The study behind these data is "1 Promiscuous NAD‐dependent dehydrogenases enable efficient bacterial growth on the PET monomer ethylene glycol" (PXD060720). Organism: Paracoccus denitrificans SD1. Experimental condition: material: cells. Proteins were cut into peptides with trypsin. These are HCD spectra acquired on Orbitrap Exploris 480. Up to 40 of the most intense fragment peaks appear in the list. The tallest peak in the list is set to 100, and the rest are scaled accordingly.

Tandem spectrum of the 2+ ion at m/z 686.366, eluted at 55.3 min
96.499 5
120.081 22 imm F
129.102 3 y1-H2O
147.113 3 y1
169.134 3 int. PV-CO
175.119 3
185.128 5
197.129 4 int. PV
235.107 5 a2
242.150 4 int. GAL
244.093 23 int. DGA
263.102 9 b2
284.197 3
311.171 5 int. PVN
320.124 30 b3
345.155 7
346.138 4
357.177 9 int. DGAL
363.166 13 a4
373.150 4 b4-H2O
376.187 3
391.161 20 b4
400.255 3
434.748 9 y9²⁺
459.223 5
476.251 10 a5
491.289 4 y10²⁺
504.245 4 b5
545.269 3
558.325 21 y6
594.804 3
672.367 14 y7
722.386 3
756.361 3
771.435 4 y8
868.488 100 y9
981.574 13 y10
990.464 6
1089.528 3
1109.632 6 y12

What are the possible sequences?
FDGALPVNPSGGLK
How sure: 0.99
Not ruled out: none close
Probable second peptide in the scan: LAVVSFHSLEDR, 2+, precursor 686.86. Ions: 175.119 y1 | 185.128 b2 | 284.197 b3 | 756.361 y6 | 990.464 y8 | 1089.528 y9